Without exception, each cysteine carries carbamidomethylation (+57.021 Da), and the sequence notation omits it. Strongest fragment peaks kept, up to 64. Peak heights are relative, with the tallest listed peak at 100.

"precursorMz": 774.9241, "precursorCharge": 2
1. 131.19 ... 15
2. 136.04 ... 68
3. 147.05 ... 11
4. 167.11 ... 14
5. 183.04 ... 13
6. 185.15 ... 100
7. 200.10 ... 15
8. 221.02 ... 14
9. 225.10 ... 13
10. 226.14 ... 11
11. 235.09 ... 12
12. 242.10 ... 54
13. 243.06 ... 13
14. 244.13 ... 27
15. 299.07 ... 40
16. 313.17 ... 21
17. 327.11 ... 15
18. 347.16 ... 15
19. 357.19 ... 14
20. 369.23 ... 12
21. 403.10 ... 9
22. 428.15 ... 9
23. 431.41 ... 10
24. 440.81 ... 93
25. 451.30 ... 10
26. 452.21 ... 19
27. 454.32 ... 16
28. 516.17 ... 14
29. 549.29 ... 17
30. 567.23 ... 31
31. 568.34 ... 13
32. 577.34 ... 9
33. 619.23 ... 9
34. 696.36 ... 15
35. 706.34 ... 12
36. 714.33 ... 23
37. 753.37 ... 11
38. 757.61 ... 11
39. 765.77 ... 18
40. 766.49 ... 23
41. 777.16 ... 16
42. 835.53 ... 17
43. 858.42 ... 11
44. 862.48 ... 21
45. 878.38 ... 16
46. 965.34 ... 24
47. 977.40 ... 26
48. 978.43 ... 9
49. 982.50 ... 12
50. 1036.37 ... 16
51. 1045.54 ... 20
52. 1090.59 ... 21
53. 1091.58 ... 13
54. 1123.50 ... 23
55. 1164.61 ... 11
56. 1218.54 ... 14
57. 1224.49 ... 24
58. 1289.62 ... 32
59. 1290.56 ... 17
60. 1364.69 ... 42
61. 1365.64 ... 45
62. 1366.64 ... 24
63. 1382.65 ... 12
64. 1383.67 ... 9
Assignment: IQAQIDR[Label:13C(6)15N(4)]FPIGDR[Label:13C(6)15N(4)]
How sure: 99%
Modifications: a heavy SILAC label on R7 and a heavy SILAC label on R13
Chemical formula: C55[13C]12H109N13[15N]8O20
Matched intensity: 46%
Bond coverage: 7 of 12
Measured neutral mass: 1547.834 Da
Residues the ladder does not order: I1-Q2, Q4-D6, P9-I10, G11-D12
Peak annotations:
ion	m/z
y1-H2O	167.11
y1	185.15
b2-NH3	225.10
b2	242.10
b3	313.17
y3	357.19
y7(2+)	440.81
y4-H2O	452.21
y5-H2O	549.29
y5	567.23
y5+i	568.34
y6-H2O	696.36
y6	714.33
precursor-H2O(2+)	765.77
b7	835.53
y7-H2O	862.48
b8	982.50
y9-H2O	1090.59
a10	1164.61
b12	1364.69
b12+i	1365.64

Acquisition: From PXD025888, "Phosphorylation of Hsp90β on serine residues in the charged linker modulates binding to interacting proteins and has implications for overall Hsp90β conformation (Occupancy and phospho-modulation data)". Sample origin: Homo sapiens. MS instrument: Orbitrap Fusion. MS2 resolution: low (0.5 m/z tolerance).